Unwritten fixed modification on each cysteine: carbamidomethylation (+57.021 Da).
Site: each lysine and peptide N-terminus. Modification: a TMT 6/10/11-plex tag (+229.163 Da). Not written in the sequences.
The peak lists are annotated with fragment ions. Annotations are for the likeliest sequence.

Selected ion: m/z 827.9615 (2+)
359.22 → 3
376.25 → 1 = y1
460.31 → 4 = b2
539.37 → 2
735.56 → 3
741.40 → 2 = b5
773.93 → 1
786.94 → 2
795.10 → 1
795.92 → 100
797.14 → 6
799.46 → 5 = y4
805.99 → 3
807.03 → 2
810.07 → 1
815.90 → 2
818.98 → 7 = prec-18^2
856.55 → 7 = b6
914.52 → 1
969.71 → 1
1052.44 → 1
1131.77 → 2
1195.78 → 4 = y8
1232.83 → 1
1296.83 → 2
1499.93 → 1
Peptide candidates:
1) ETPALDIM(ox)YK: 0.99
Formula: C69[13C]8H125N13[15N]2O22S
Theoretical neutral mass: 1653.9053 Da
Precursor error: +1.9 ppm
Share of listed intensity explained: 18%
Bond coverage: 4 of 9
Protein match: UDP-glucose 6-dehydrogenase (PAPYR_48, A0ABQ8UUQ9)
Species: Paratrimastix pyriformis

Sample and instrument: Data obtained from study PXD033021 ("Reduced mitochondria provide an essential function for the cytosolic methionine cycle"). This one is from Paratrimastix pyriformis. Experimental condition: material: cells; tmt channels: differential centrifugation subcellular fractions (LOPIT). Cleavage enzyme: trypsin. Setup: Orbitrap Fusion, CID. Expect fragment mass errors of up to 0.5 m/z.